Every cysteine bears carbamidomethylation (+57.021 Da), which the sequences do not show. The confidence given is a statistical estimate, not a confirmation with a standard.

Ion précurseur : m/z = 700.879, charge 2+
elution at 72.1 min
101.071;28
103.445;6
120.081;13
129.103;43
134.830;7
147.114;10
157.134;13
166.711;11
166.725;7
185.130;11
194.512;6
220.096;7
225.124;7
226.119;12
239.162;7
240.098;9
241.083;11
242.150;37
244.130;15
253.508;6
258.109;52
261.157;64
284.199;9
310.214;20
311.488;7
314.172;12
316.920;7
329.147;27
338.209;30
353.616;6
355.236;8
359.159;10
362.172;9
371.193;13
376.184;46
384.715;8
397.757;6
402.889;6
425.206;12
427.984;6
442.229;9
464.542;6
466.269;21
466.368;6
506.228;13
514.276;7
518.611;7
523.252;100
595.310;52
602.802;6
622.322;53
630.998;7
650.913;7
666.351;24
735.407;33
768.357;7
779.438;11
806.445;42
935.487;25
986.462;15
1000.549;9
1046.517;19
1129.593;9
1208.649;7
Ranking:
1. [-17.0265]-QLIQEALVFDNK | 99%
Theoretical neutral mass: 1399.7347 Da
Protein match: Alpha-actinin-2 (ACTN2, P35609)
Neutral mass: 1399.743 Da
Assigned peaks:
- 147.114: y(1)
- 261.157: y(2)
- 376.184: y(3)
- 523.252: y(4)
- 622.322: y(5)
- 735.407: y(6)
- 806.445: y(7)
- 935.487: y(8)
- 225.124: b(2)
- 338.209: b(3)
- 466.269: b(4)
- 595.310: b(5)
- 666.351: b(6)
- 779.438: b(7)
- 129.103: y(1)-H2O
- 244.130: y(2)-NH3
- 359.159: y(3)-NH3
- 506.228: y(4)-NH3
- 1046.517: y(9)-NH3
- 310.214: a(3)
- 157.134: int. AL-CO
- 185.130: int. AL
- 240.098: int. QE-H2O
- 242.150: int. IQ
- 258.109: int. QE
- 284.199: int. ALV
- 314.172: int. EAL
- 329.147: int. QEA
- 355.236: int. LIQ
- 362.172: int. VFD
- 371.193: int. IQE
- 442.229: int. IQEA
- 101.071: immonium Q
- 120.081: immonium F

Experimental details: Taxon: Homo sapiens. Conditions of this sample: clinical group: histologically normal; time: adult; material: heart; extract: basic reversed-phase peptide fractionation; method: basic reversed-phase fractionation, LTQ Orbitrap Velos; fraction: 13. Fragmented by HCD.